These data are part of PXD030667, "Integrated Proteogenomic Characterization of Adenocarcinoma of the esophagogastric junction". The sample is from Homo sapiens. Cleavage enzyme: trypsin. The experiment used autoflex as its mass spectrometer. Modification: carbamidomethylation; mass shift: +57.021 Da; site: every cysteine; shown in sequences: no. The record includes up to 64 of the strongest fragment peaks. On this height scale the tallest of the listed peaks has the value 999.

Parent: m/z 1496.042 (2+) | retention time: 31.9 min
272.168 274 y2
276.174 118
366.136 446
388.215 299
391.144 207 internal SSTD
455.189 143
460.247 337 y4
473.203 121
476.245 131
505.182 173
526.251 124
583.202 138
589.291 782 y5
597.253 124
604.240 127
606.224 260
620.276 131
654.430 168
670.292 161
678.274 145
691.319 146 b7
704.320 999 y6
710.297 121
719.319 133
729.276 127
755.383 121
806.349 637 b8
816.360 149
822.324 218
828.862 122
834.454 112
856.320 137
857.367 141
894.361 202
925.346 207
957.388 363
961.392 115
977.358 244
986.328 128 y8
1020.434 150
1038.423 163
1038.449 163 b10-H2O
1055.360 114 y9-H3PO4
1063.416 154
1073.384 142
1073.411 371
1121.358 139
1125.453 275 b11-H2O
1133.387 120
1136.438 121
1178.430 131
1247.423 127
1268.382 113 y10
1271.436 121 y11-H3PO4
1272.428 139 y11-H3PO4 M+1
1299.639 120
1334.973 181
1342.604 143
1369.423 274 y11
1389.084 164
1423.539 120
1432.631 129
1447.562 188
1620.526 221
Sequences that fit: {"SISQSSTDSYSSAASYTDS(ph)S(ph)DDETSPR": "85%", "another sequence or form": "15%"}
Chemical formula: C112H173N31O61P2 | Share of listed intensity explained: 36% | Cleavages seen: 9 of 26 | From protein: Adenosylhomocysteinase 3 (AHCYL2, Q96HN2) | Position in protein: 147-173 | Order not shown by the fragments: S1-T7, S9-Y16, D18-S19, S20-D21, T24-S25, P26-R27